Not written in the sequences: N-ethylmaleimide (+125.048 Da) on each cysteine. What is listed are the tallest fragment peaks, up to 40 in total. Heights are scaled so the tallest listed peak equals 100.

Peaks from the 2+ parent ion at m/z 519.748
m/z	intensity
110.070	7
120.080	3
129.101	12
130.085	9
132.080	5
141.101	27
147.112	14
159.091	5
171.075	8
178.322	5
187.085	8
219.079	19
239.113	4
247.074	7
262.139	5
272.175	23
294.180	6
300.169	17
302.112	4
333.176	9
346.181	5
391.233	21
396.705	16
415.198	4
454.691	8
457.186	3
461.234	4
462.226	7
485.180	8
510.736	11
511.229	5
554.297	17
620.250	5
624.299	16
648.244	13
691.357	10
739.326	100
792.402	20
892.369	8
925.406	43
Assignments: {"147.112": "y1", "262.139": "y2", "333.176": "y3", "461.234": "y4", "624.299": "y5", "739.326": "y6", "925.406": "y7", "300.169": "b2", "415.198": "b3", "892.369": "b7", "129.101": "y1-H2O", "130.085": "y1-NH3", "454.691": "y7-NH3^2", "272.175": "a2", "510.736": "prec-H2O^2", "511.229": "prec-NH3^2", "302.112": "int WD", "159.091": "imm(W)"}
Proposed peptide: LWDYQADK [99%]
Mods: none; Monoisotopic mass: 1037.4818 Da; Neutral mass: 1037.481 Da
Looks chimeric with: DMTHYPFK/2 at m/z 519.74, with b2 247.074, y2 294.180, y3 391.233, b4 485.180, y4 554.297, b5 648.244, y5 691.357, y6 792.402

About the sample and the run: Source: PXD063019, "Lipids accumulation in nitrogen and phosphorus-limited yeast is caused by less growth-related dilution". Organisms in this study: Yarrowia lipolytica and Rhodotorula toruloides. The protease here was trypsin. The method of fragmentation was HCD.